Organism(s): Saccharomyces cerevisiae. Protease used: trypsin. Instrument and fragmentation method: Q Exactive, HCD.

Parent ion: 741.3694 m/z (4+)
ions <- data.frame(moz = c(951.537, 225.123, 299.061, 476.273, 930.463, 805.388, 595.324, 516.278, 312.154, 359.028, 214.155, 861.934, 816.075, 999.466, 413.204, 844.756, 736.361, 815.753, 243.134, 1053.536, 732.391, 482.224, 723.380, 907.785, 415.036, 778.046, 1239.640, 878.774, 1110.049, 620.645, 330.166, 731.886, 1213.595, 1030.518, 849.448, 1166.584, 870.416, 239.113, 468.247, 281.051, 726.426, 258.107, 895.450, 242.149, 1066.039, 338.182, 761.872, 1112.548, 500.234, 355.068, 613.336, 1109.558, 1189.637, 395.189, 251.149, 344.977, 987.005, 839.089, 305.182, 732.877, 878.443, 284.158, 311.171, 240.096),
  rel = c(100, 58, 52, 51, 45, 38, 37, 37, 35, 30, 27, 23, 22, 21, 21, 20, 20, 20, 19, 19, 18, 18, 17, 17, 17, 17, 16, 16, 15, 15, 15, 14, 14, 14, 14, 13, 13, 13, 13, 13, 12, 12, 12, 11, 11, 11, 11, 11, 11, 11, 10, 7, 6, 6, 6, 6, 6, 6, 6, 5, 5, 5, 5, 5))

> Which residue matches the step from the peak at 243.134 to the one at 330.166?
Taking the difference yields 87.032, in agreement with serine (S), residue mass 87.032.

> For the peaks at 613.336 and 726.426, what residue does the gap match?
The interval measures 113.090 and matches leucine or isoleucine (L/I), residue mass 113.084.

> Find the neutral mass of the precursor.
2961.448 Da, calculated as (m/z − 1.00728) × 4.

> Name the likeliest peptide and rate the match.
[Acetyl]-SISTSLNSASIHLSSMDTHPQLHSLTR [99%]

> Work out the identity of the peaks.
613.336: y5, 726.426: y6, 951.537: y8, 476.273: y8^2, 1189.637: y10, 595.324: y10^2, 761.872: y13^2, 805.388: y14^2, 861.934: y15^2, 930.463: y16^2, 620.645: y16^3, 987.005: y17^2, 1030.518: y18^2, 1066.039: y19^2, 1109.558: y20^2, 1166.584: y21^2, 778.046: y21^3, 815.753: y22^3, 844.756: y23^3, 878.443: y24^3, 243.134: b2, 330.166: b3, 225.123: b2-H2O, 312.154: b3-H2O, 413.204: b4-H2O, 500.234: b5-H2O, 214.155: internal QL-CO, 239.113: internal TH, 242.149: internal QL, 251.149: internal IH, 338.182: internal SIH, 878.774: y24^3 isotope

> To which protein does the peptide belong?
Transcriptional regulatory protein DOT6 (DOT6, P40059), residues 2 to 28.